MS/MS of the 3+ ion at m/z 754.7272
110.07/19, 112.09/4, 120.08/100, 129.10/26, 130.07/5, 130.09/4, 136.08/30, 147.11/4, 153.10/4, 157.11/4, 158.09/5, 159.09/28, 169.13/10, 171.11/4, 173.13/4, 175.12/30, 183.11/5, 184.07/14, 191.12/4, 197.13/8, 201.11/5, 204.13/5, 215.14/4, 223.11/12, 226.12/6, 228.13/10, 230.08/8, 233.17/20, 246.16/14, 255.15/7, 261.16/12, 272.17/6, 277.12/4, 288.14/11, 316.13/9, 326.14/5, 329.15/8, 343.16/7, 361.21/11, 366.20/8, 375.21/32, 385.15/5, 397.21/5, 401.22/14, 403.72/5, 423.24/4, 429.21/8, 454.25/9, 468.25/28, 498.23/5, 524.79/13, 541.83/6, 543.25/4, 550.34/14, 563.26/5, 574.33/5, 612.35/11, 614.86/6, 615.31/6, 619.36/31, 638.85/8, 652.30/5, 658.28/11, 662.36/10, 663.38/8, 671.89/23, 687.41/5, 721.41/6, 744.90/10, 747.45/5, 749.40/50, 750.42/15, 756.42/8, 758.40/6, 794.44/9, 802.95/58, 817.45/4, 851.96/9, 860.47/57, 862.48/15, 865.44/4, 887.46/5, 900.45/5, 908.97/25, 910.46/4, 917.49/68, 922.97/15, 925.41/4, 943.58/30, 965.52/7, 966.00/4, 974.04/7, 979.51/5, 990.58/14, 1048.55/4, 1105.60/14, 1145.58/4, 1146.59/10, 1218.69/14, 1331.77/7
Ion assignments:
175.12 → y1
423.24 → y3
619.36 → y5
747.45 → y6
943.58 → y8
550.34 → y9^2
614.86 → y10^2
671.89 → y11^2
802.95 → y13^2
860.47 → y14^2
917.49 → y15^2
974.04 → y16^2
316.13 → b3
429.21 → b4
543.25 → b5
658.28 → b6
157.11 → y1-18
158.09 → y1-17
541.83 → y9-17^2
663.38 → y11-17^2
744.90 → y12-17^2
794.44 → y13-17^2
851.96 → y14-17^2
908.97 → y15-17^2
965.52 → y16-17^2
288.14 → a3
401.22 → a4
169.13 → int(PV-28)
197.13 → int(PV)
228.13 → int(LN)
230.08 → int(ND)
233.17 → int(FL-28)
261.16 → int(FL)
329.15 → int(NDV)
343.16 → int(LND)
563.26 → int(YNER)
112.09 → immonium R-17
120.08 → immonium F
136.08 → immonium Y
Peptide candidates:
1. (pyro)-QGFLNDVYNERPVKPVFTR (confident)
Explained intensity: 55%
Protein match: glutamine--tRNA ligase (NCU07926, Q7S9Z2)
Location: 97-115
Precursor neutral mass: 2261.160 Da
Order not fixed by the main ion series: Q1-F3, V7-Y8, P12-V13, P15-V16, F17-T18

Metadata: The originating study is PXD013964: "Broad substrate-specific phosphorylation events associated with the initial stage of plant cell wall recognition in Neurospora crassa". This sample is of Neurospora crassa origin. The peptides result from digestion with trypsin. MS/MS acquired on Q Exactive.